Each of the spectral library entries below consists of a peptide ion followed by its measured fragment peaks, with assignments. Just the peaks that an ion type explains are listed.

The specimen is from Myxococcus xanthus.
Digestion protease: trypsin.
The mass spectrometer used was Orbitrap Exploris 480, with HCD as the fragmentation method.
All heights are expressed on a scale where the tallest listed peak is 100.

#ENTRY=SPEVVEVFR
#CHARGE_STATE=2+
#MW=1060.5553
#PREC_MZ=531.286
m/e | relative abundance | label
296.13 | 15.4 | b3-H2O
314.14 | 59.6 | b3
322.19 | 11.6 | y2
326.17 | 15.2 | int(PEV)
385.21 | 14.2 | a4
413.20 | 20.9 | b4
421.25 | 14.3 | y3
487.77 | 61.7 | y8 2+
550.30 | 54.1 | y4
649.37 | 100.0 | y5
748.44 | 87.3 | y6
859.46 | 12.8 | y7-H2O
877.47 | 72.8 | y7
Match confidence: confident

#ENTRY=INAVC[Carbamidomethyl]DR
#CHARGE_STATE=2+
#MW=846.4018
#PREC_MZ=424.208
m/e | relative abundance | label
275.12 | 12.9 | y4 2+
290.15 | 13.6 | y2
299.17 | 12.4 | b3
381.21 | 16.4 | b4-NH3
450.17 | 48.8 | y3
549.25 | 31.6 | y4
620.28 | 100.0 | y5
717.31 | 25.3 | y6-NH3
734.32 | 84.3 | y6
Match confidence: fairly confident

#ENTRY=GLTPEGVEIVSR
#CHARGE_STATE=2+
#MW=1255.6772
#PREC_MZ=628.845
m/e | relative abundance | label
254.15 | 2.1 | b3-H2O
262.15 | 6.0 | y2
272.16 | 20.3 | b3
284.12 | 5.4 | int(PEG)
361.22 | 7.4 | y3
383.19 | 5.0 | int(PEGV)
474.30 | 7.8 | y4
484.26 | 4.8 | y9-H2O 2+
493.27 | 100.0 | y9 2+
512.24 | 2.2 | int(PEGVE)
534.79 | 16.1 | y10-H2O 2+
543.79 | 20.5 | y10 2+
603.35 | 17.9 | y5
619.84 | 13.6 | p-H2O 2+
702.42 | 5.5 | y6
759.44 | 41.5 | y7
870.47 | 2.3 | y8-H2O
888.48 | 24.5 | y8
967.53 | 2.3 | y9-H2O
985.53 | 81.4 | y9
1086.58 | 4.9 | y10
Match confidence: confident